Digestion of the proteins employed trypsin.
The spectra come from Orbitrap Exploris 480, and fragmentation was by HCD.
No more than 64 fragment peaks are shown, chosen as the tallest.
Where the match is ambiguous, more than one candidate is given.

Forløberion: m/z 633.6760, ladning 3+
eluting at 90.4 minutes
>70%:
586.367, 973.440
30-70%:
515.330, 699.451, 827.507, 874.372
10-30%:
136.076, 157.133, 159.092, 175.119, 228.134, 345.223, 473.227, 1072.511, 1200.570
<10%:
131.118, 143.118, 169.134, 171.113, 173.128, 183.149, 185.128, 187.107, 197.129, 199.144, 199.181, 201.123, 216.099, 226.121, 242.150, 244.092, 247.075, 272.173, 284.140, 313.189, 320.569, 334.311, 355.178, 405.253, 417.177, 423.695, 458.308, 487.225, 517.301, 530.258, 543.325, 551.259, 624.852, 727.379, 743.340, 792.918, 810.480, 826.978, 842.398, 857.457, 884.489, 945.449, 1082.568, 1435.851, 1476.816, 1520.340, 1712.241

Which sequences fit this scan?
MDDGRDLAVVQIAGLVAR
Chance of being right: 99%

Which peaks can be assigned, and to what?
mz,ion
143.118,int. AV-CO
157.133,int. LA-CO
171.113,int. AV
175.119,y1
185.128,int. LA
199.144,int. VV
228.134,int. VQ
242.150,int. QI
247.075,b2
313.189,int. QIA
345.223,y3
458.308,y4
487.225,b9^2
515.330,y5
586.367,y6
699.451,y7
810.480,y8-NH3
826.978,y16^2
827.507,y8
874.372,b8
884.489,y17^2
945.449,a9
973.440,b9
1072.511,b10
1200.570,b11

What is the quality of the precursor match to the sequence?
We calculate m/z 633.6754, so the error is +0.9 ppm.